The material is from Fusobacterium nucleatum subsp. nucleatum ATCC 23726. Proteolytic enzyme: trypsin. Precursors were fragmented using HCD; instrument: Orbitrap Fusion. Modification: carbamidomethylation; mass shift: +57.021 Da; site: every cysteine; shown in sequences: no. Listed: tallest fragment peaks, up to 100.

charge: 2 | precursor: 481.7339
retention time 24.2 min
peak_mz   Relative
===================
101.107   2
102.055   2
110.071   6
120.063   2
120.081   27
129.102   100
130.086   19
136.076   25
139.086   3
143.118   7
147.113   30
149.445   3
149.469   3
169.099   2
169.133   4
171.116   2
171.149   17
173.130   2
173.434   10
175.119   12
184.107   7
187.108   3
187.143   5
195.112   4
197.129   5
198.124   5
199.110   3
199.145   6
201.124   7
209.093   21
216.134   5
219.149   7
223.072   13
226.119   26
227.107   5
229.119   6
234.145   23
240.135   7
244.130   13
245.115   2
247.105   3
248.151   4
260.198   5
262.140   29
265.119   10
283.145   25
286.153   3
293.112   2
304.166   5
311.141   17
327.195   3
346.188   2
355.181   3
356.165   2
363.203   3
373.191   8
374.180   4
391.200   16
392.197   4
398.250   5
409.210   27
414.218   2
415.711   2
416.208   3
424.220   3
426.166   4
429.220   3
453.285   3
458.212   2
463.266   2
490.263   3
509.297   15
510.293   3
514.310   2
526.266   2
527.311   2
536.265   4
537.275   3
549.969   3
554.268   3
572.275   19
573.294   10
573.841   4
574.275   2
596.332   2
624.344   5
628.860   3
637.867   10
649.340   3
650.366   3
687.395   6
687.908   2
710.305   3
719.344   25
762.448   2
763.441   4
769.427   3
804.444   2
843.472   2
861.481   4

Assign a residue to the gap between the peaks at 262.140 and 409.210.
Gap 147.070: phenylalanine (F), residue mass 147.068.

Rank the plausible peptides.
  DKFYFDK - confident

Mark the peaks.
101.107	imm K
120.081	imm F
129.102	y1-H2O
130.086	y1-NH3
136.076	imm Y
147.113	y1
216.134	a2
226.119	b2-H2O
244.130	b2
245.115	y2-NH3
262.140	y2
363.203	a3
373.191	b3-H2O
391.200	b3
409.210	y3
415.711	y6-NH3^2
424.220	y6^2
426.166	int YFD
458.212	int FYF
526.266	a4
554.268	b4
572.275	y4
719.344	y5

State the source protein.
N-acetyltransferase domain-containing protein (HMPREF0397_0176, D5RAE1), residues 184 to 190.

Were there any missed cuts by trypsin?
Total missed: 1 (after K2).

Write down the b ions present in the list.
b2, b3 and b4.